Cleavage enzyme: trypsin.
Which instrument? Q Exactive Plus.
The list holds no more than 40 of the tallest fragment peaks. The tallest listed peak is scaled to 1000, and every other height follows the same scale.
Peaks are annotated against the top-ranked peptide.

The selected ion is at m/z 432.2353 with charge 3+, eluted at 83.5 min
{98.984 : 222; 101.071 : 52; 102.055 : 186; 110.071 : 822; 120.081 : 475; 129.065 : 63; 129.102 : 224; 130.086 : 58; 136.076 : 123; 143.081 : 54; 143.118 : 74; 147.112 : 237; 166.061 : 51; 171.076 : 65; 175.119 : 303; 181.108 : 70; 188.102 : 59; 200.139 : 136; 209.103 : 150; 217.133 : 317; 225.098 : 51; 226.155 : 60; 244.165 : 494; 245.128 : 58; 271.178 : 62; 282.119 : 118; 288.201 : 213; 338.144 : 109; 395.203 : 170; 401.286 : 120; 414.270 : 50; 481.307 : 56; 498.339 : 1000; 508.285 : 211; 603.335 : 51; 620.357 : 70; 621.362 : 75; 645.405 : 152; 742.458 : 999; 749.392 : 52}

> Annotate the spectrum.
  175.119 y1 +R
  288.201 y2 +L
  401.286 y3 +I
  498.339 y4 +P
  645.405 y5 +F
  742.458 y6 +P
  271.178 y2-NH3
  481.307 y4-NH3
  188.102 a2
  181.108 internal AH-CO
  209.103 internal AH
  217.133 internal PF-CO
  245.128 internal PF
  338.144 internal EAH
  102.055 imm E
  110.071 imm H
  120.081 imm F

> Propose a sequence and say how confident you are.
NTEAHPFPILR
Confidence: high, 99%

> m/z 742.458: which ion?
The ion y6 accounts for m/z 742.458: the last 6 residues (PFPILR), charge 1+.

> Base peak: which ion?
The peak at m/z 498.339 comes from y4, that is, the last 4 residues (PILR), charge 1+.

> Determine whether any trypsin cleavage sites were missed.
Missed sites: 0.

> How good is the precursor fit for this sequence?
The m/z calculates to 432.2349, so the error is +0.8 ppm.